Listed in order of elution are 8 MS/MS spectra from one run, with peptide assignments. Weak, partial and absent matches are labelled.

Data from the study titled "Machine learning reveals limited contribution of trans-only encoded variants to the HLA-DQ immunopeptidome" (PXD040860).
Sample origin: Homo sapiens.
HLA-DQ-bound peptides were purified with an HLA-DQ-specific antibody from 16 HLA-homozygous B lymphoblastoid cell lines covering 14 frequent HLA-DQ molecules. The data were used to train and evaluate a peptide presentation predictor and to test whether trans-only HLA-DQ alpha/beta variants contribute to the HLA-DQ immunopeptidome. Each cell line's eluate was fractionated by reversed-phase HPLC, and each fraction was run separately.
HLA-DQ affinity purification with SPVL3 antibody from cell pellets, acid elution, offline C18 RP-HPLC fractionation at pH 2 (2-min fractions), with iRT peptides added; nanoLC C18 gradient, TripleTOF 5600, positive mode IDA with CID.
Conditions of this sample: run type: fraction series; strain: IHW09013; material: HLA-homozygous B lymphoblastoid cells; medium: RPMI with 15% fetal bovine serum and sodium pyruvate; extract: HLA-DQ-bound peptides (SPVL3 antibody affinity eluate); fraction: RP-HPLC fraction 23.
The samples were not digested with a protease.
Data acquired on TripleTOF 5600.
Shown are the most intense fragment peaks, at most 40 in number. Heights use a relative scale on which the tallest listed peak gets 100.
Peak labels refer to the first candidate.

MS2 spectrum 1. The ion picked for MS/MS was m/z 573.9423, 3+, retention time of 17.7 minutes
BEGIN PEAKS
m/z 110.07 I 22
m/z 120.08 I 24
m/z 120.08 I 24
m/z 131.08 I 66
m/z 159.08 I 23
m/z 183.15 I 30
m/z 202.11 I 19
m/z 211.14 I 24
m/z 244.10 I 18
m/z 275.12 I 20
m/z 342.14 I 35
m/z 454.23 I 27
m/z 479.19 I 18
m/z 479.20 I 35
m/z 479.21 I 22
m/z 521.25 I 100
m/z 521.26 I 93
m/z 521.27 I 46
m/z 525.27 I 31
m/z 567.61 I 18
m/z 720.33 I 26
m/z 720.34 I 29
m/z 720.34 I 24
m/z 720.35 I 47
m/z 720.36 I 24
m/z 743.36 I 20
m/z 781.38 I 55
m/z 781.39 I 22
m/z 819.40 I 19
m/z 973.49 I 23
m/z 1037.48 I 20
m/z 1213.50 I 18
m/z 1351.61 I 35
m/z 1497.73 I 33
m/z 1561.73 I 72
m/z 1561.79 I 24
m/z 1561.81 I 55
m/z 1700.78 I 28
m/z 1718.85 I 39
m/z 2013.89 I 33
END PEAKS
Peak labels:
mz,ion
110.07,immonium H
131.08,a2
342.14,y3
454.23,internal PLNE
479.20,y4
720.34,y6
781.38,y14(2+)
819.40,y7
973.49,y9-CH4SO
1037.48,y9
1351.61,y12
1497.73,b14-H2O
1561.73,y14
Sequences that fit:
* SAPLNEAM(ox)AVLQHHDA [0.90]
Monoisotopic mass: 1718.8046 Da
Stretches of unproven order: S1-A2, P3-L4, N5-A7, M8-A9, L11-Q12, H14-A16

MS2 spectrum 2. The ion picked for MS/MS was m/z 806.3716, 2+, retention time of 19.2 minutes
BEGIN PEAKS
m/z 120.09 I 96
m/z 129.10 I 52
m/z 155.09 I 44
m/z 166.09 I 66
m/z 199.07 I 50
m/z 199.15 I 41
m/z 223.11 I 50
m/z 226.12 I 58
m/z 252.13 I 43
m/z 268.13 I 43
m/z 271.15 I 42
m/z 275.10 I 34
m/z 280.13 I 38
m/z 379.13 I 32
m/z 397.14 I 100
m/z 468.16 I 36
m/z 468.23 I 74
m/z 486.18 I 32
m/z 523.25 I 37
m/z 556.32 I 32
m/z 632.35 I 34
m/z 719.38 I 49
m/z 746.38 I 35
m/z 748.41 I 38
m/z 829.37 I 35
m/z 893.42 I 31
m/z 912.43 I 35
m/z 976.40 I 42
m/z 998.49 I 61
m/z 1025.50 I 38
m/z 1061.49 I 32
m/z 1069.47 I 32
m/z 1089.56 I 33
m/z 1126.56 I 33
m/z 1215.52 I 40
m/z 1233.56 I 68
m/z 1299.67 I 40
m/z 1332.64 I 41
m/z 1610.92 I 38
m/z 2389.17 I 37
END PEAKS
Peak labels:
mz,ion
166.09,y1
199.07,b2
223.11,y2
280.13,y3
397.14,b4-H2O
486.18,b5
523.25,y6
829.37,b8
976.40,b9
998.49,y10
1126.56,y11
1215.52,b12-H2O
1233.56,b12
Sequences that fit:
* (pyro)-QSESAQSKM(ox)LSGVGGF [0.99]
Monoisotopic mass: 1610.7246 Da
Stretches of unproven order: Q1-S2, E3-A5, S7-K8, S11-G12

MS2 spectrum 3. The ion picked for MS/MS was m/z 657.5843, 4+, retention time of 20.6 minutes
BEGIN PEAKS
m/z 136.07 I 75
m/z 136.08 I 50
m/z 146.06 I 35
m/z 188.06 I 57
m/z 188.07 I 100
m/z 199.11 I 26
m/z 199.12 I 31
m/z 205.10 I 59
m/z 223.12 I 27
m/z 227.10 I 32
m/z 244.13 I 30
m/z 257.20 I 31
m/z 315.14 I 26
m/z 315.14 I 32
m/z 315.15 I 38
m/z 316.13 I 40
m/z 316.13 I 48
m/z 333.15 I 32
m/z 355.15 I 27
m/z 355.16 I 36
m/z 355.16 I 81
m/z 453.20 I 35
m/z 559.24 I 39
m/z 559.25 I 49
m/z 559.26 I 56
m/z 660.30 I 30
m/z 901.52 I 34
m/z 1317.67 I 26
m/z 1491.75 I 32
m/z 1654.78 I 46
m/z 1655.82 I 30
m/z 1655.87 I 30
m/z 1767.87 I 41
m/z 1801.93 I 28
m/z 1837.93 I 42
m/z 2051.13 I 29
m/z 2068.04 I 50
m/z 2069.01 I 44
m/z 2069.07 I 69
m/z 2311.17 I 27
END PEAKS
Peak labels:
mz,ion
136.07,immonium Y
205.10,y1
315.14,y2-H2O
316.13,y2-NH3
333.15,y2
355.16,internal PEQ
559.25,y4
660.30,y5
1317.67,b12
1491.75,b14
1837.93,b17-NH3
2069.07,b19
Sequences that fit:
* KPSKQSNNKYAASSYLSLTPEQW [0.90]
Monoisotopic mass: 2626.3027 Da
Stretches of unproven order: K1-A12, Y15-L18, P20-E21

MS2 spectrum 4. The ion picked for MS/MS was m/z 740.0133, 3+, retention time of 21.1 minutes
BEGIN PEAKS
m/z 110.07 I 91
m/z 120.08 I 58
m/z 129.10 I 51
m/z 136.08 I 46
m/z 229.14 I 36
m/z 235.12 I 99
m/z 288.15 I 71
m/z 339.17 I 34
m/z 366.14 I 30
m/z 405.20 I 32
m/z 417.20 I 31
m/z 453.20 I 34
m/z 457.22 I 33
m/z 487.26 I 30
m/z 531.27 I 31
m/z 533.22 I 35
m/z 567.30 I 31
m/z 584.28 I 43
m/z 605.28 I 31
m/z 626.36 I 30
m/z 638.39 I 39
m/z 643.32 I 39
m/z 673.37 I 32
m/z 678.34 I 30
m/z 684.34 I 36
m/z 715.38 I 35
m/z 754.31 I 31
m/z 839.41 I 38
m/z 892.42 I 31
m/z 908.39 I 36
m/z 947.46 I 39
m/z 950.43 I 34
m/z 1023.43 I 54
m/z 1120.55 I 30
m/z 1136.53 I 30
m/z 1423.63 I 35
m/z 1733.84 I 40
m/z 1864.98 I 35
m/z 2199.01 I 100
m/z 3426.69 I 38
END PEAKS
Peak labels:
mz,ion
136.08,immonium Y
235.12,b2
288.15,b3-H2O
417.20,b4-H2O
457.22,y4
643.32,y6
892.42,y16(2+)
1023.43,y9
1136.53,y10
Sequences that fit:
* HPAENGKSNFLNCYVSGFHP [0.90]
Monoisotopic mass: 2217.0062 Da
Stretches of unproven order: H1-P2, A3-E4, N5-F10, N12-Y14, V15-S16, G17-P20

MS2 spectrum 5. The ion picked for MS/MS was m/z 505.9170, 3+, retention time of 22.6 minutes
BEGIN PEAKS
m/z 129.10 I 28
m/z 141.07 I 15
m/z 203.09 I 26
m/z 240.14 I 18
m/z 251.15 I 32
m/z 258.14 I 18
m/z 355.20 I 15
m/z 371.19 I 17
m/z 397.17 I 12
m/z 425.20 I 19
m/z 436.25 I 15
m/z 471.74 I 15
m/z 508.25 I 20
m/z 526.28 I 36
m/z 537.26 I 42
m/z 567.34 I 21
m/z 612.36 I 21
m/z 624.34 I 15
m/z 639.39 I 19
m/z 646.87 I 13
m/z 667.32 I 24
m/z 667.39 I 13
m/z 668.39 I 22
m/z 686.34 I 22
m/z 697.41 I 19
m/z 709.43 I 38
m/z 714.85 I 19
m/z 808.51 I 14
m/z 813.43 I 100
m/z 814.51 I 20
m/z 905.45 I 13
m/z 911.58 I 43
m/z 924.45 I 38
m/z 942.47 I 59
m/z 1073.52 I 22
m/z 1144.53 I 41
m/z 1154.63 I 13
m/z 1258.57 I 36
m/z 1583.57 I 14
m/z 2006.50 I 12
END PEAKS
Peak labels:
mz,ion
240.14,b3-H2O
258.14,b3
425.20,internal CALH
471.74,y8(2+)
537.26,y9(2+)
639.39,y5
686.34,y12(2+)
714.85,y13(2+)
813.43,y7
924.45,y8-H2O
942.47,y8
1073.52,y9
1144.53,y10
1258.57,y11
Sequences that fit:
* SGLNAMECALHLEK [0.99]
Monoisotopic mass: 1514.7221 Da
Stretches of unproven order: C8-A9, L10-K14

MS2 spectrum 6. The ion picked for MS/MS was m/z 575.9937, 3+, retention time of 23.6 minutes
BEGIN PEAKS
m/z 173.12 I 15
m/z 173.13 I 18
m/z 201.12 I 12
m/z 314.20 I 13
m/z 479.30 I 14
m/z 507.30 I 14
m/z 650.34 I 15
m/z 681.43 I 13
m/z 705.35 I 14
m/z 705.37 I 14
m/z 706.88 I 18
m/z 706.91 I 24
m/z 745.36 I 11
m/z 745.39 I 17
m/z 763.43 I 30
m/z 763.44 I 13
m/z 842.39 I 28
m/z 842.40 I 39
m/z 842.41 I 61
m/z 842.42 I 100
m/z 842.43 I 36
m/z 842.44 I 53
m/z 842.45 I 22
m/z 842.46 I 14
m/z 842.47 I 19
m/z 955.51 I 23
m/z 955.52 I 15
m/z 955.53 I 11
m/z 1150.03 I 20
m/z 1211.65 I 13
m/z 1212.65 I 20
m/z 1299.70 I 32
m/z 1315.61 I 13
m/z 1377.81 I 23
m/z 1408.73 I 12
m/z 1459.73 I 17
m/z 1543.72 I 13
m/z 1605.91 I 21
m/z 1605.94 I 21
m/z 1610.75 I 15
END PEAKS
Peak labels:
mz,ion
173.13,a2
314.20,b3
650.34,y12(2+)
706.88,y13(2+)
745.36,y6
763.43,y14(2+)
842.42,y7
955.51,y8
1212.65,y11
1299.70,y12
Sequences that fit:
* SIILSGTVLPSAQRFH [0.45]
* SILLSGTVLPSAQRFH [0.45]
The I/L forms fit the peaks equally well.

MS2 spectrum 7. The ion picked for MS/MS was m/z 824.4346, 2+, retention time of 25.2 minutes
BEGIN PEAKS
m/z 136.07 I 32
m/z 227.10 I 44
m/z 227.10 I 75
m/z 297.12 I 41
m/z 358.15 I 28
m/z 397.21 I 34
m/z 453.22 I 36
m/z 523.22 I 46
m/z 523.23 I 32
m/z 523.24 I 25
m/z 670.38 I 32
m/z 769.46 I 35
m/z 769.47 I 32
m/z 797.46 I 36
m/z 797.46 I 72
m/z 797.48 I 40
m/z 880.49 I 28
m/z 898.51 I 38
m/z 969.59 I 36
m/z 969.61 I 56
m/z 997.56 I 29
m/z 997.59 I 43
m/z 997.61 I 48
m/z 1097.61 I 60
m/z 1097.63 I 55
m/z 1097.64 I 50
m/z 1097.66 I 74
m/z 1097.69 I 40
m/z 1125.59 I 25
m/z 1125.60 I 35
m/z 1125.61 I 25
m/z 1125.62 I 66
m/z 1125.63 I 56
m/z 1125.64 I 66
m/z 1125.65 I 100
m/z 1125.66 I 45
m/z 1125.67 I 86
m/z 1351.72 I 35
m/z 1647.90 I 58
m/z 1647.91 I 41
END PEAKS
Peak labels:
mz,ion
297.12,y2
523.22,y4
769.46,a7
797.46,b7
880.49,b8-H2O
898.51,b8
997.59,b9
1097.63,a10
1125.64,b10
1351.72,b12
Sequences that fit:
* LSRNNLVTVQPEMF [0.90]
Monoisotopic mass: 1646.8450 Da
Stretches of unproven order: L1-V7, P11-E12, M13-F14

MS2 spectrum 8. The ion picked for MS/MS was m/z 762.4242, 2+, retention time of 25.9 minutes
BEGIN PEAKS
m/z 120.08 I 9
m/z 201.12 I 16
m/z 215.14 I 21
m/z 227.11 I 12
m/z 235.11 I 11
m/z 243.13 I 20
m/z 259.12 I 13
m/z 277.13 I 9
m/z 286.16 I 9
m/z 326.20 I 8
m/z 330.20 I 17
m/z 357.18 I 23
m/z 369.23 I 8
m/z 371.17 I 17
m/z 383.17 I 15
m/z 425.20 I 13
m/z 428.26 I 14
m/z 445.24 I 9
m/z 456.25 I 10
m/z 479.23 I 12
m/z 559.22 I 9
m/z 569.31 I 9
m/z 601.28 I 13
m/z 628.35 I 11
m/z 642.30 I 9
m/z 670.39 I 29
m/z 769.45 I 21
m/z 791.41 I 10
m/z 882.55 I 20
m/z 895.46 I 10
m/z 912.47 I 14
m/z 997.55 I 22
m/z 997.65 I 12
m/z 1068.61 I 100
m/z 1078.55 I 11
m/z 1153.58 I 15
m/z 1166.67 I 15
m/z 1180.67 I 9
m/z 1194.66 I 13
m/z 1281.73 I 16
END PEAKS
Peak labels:
mz,ion
215.14,a2
243.13,b2
330.20,y3
357.18,b3
456.25,b4
642.30,b6
670.39,y6
769.45,y7
882.55,y8
997.55,y9
1068.61,y10
1194.66,b11
1281.73,y12
Sequences that fit:
* LENVADLVRPSPLT [0.99]
Monoisotopic mass: 1522.8355 Da
Stretches of unproven order: L1-E2, R9-S11, P12-T14